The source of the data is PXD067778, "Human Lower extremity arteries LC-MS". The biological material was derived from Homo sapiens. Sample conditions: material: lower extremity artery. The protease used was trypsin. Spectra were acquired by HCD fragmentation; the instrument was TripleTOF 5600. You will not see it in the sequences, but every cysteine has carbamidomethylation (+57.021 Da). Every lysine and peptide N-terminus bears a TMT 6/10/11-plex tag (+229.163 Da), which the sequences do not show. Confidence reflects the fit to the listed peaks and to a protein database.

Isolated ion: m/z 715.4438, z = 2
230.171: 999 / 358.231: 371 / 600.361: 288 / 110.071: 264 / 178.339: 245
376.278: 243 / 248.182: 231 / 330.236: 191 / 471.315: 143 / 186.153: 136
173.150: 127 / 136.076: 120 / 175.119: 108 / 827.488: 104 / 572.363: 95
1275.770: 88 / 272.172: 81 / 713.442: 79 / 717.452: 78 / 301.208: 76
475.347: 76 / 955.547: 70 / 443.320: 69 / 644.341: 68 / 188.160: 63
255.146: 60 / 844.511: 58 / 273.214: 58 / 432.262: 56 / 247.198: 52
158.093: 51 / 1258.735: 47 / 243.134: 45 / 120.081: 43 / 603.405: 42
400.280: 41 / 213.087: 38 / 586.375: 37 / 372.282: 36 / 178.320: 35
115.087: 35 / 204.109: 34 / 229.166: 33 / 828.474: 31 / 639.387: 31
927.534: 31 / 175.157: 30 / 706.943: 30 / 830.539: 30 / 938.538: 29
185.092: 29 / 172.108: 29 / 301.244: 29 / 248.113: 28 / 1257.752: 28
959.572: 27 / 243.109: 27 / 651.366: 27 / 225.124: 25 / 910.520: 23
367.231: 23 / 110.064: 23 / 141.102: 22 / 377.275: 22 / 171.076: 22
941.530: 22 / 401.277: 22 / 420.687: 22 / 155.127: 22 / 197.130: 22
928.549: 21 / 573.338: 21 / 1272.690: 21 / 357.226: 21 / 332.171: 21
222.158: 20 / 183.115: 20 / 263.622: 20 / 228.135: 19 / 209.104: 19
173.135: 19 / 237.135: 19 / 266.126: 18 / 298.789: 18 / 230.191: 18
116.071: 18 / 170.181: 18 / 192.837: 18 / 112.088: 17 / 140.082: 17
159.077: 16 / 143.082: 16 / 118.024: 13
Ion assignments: 230.17 (whole tag); 330.24 (a1); 358.23 (b1); 376.28 (y1); 443.32 (a2); 471.32 (b2); 475.35 (y2); 572.36 (a3); 586.38 (y3-NH3); 600.36 (b3); 603.41 (y3); 713.44 (b4); 717.45 (y4); 827.49 (b5); 830.54 (y5); 955.55 (b6); 959.57 (y6)
Interpretation: QLELNQVK
Assignment confidence: 99%
Competing matches: none
PTMs: only the fixed ones
Formula: C58[13C]8H114N14[15N]2O18
Precursor mass error: +1.7 ppm
Observed mass: 1428.873 Da
Termini: one end was not made by the enzyme
Order not shown by the fragments: none